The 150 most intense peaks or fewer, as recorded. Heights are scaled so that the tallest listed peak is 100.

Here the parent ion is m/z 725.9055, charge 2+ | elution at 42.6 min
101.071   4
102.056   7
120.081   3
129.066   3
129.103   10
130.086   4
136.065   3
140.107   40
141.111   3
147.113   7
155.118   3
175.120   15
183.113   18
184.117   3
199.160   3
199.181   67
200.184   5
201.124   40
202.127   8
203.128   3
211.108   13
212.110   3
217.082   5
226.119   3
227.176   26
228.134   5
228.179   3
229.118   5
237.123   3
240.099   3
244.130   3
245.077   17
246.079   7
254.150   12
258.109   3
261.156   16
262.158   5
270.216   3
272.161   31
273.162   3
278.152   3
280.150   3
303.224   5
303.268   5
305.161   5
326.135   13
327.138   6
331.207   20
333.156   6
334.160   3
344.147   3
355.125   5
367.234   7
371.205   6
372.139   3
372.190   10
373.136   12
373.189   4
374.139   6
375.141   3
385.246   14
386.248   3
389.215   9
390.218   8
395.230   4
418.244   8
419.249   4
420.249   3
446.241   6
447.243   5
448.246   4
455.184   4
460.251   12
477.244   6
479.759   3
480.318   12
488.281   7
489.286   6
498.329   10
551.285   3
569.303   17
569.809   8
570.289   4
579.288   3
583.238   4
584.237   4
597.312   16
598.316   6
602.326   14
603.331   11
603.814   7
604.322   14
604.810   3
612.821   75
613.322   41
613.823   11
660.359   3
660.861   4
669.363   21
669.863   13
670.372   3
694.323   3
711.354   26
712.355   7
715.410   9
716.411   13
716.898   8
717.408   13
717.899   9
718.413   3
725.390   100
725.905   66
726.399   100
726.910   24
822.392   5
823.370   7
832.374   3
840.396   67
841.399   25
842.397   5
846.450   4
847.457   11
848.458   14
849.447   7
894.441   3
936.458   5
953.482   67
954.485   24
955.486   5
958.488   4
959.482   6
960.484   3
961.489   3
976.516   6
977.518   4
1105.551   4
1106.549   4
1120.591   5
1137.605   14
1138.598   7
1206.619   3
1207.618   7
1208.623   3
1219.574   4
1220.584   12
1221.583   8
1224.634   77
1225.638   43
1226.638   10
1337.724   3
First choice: IISK(prop)IENHEGVR, 90%
Modified residues: propionylation on K4
Formula: C63H107N19O20
Matched intensity: 57%
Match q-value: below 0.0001
Protein match: Pyruvate kinase PKM (PKM, P14618)
Location: 267-278
Organism: Homo sapiens
Ion assignments:
* 102.056 = imm E
* 175.120 = y_1
* 183.113 = internal IS-H2O
* 184.117 = internal IS-H2O isotope
* 199.181 = a_2
* 200.184 = a_2 isotope
* 201.124 = internal IS
* 202.127 = internal IS isotope
* 203.128 = internal IS 2nd isotope
* 227.176 = b_2
* 228.179 = b_2 isotope
* 254.150 = internal SK(prop)-H2O
* 272.161 = internal SK(prop)
* 273.162 = internal SK(prop) isotope
* 331.207 = y_3
* 367.234 = internal ISK(prop)-H2O
* 385.246 = internal ISK(prop)
* 386.248 = internal ISK(prop) isotope
* 460.251 = y_4
* 477.244 = y_8^2+
* 480.318 = b_4-H2O
* 498.329 = b_4
* 569.303 = y_9^2+
* 569.809 = y_9^2+ isotope
* 597.312 = y_5
* 598.316 = y_5 isotope
* 603.814 = y_10-H2O^2+
* 612.821 = y_10^2+
* 613.322 = y_10^2+ isotope
* 613.823 = y_10^2+ 2nd isotope
* 660.359 = y_11-H2O^2+
* 660.861 = y_11-H2O^2+ isotope
* 669.363 = y_11^2+
* 669.863 = y_11^2+ isotope
* 694.323 = y_6-NH3
* 711.354 = y_6
* 712.355 = y_6 isotope
* 716.898 = parent-H2O^2+
* 725.905 = parent^2+
* 822.392 = y_7-H2O
* 823.370 = y_7-NH3
* 840.396 = y_7
* 841.399 = y_7 isotope
* 842.397 = y_7 2nd isotope
* 936.458 = y_8-NH3
* 953.482 = y_8
* 954.485 = y_8 isotope
* 955.486 = y_8 2nd isotope
* 1120.591 = b_9
* 1137.605 = y_9
* 1206.619 = y_10-H2O
* 1207.618 = y_10-NH3
* 1208.623 = y_10-NH3 isotope
* 1224.634 = y_10
* 1225.638 = y_10 isotope
* 1226.638 = y_10 2nd isotope
* 1337.724 = y_11

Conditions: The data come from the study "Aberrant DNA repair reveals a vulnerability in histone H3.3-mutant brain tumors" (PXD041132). Sample: Homo sapiens. Recorded for this sample: strain: U2OS; material: cells (histone gel bands from total extract). Digestion: trypsin. How were the spectra acquired? On Q Exactive HF, using HCD.